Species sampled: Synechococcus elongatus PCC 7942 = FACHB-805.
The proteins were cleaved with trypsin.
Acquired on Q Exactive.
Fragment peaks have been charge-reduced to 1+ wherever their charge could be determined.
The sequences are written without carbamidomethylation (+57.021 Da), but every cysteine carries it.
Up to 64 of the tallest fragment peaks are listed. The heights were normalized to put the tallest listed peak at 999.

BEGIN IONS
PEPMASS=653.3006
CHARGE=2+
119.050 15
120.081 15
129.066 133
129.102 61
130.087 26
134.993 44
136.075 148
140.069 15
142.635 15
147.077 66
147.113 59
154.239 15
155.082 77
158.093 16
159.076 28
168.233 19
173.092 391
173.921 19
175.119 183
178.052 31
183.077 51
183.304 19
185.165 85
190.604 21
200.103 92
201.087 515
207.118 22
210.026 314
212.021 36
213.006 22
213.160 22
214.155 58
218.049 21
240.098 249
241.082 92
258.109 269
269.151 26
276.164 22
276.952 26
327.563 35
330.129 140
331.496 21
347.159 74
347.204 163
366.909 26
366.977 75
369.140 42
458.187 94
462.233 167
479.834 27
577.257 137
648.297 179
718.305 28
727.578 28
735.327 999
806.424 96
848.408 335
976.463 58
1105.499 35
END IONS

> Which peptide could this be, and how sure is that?
- AEEQISADDATR - 99%

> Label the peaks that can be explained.
y7: 735.327
b2: 201.087
a2: 173.092
y8: 848.408
internal-EQ: 258.109
internal-EQ-H2O: 240.098
y1: 175.119
y6: 648.297
y4: 462.233
y3: 347.204
b3: 330.129
y5: 577.257
b4: 458.187
y9: 976.463
b2-H2O: 183.077
y10: 1105.499
y7-NH3: 718.305
internal-SA: 159.076
y2: 276.164
y1-NH3: 158.093